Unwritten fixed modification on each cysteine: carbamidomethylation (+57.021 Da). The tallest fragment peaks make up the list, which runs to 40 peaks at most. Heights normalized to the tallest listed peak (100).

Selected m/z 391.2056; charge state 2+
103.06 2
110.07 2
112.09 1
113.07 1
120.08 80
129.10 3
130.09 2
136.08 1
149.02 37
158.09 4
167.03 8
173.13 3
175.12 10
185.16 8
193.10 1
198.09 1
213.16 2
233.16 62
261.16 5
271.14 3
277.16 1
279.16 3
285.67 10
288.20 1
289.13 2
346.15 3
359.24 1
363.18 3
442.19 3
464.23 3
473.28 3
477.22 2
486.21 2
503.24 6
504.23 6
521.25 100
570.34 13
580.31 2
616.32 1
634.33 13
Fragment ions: imm(R-NH3) at 112.09; imm(F) at 120.08; y1-NH3 at 158.09; y1 at 175.12; a2 at 233.16; b2 at 261.16; y2-NH3 at 289.13; y3-NH3 at 346.15; y3 at 363.18; y4 at 464.23; y5-H2O at 503.24; y5-NH3 at 504.23; y5 at 521.25; y6-H2O at 616.32; y6 at 634.33
Shortlist:
#1 FIGTGMR (confident)
Monoisotopic mass: 780.3952 Da | Error: +1.8 ppm | Bonds covered: 5 of 6 | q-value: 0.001 | Protein match: Inorganic pyrophosphatase (ppa, A0AAW9D400) | Location: 45-51 | Organism: Burkholderia thailandensis | Order taken from the database: G5-M6

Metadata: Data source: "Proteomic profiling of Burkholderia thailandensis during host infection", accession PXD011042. The study's record names Homo sapiens and Burkholderia thailandensis. The study applies BONCAT labelling (azidonorleucine incorporated through an engineered methionyl-tRNA synthetase, then biotin click chemistry and streptavidin enrichment) to Burkholderia thailandensis. It profiles the bacterial proteome during infection of A549 human lung epithelial cells and compares it with bacterial monoculture in LB. Input lysates and enriched eluates were analysed, with three biological replicates per condition for the quantitative comparison. Experimental condition: extract: total lysate (input); fraction: gel band 9. Digestion of the proteins employed trypsin. Which instrument? Q Exactive.